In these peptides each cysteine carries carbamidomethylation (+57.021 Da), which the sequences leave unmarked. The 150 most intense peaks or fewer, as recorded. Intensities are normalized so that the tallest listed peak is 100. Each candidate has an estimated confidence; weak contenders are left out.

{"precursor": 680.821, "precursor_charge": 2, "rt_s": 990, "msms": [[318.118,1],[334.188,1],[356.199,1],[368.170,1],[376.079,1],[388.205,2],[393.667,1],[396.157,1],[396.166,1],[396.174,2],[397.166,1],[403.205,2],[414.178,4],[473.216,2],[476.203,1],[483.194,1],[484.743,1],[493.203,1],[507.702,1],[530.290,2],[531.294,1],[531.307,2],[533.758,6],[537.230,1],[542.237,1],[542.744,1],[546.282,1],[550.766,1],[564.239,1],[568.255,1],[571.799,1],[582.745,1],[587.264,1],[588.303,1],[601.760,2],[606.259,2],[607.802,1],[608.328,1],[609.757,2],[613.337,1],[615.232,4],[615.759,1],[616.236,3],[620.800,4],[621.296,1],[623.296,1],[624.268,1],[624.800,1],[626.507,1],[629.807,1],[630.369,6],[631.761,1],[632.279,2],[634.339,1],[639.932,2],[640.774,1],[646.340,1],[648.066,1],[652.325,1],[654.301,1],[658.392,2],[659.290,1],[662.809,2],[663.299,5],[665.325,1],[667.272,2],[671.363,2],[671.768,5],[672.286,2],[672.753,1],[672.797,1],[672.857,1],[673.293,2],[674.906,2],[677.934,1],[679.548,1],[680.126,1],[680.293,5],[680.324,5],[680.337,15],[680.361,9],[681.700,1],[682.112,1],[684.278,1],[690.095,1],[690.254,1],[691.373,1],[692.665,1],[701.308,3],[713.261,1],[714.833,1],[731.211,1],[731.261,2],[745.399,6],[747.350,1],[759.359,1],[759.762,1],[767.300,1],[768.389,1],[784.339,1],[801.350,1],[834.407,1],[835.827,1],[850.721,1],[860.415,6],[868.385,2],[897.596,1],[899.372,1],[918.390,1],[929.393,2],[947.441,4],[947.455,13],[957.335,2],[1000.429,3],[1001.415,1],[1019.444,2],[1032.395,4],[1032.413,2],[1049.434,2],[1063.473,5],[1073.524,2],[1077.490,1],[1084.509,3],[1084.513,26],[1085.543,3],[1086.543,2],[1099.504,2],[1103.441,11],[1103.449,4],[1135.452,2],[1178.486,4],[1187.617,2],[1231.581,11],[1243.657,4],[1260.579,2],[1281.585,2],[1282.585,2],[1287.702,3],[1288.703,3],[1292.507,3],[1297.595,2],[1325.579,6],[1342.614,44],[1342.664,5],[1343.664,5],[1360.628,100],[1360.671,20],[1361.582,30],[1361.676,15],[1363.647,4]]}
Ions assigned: 403.205 -> y3 +NNR | 630.369 -> y5 +VK | 745.399 -> y6 +D | 860.415 -> y7 +D | 947.455 -> y8 +S | 1084.513 -> y9 +H | 1231.581 -> y10 +F | 414.178 -> b3 +EFH | 731.261 -> b6 +SDD | 613.337 -> y5-NH3 | 533.758 -> y9-H2O++ | 396.166 -> b3-H2O | 483.194 -> b4-H2O | 1360.628 -> p
Plausible peptides:
  EFHSDDVKNNR [0.99]
Chemical formula: C56H85N19O21 | Calculated monoisotopic mass: 1359.6167 Da | Neutral mass: 1359.627 Da | Residues the ladder does not order: V7-K8, N9-R11

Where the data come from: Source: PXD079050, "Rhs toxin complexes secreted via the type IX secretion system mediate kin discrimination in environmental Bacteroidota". The sample material stems from Chryseobacterium nematophagum. Digestion of the proteins employed trypsin. Note that the instrument was timsTOF HT.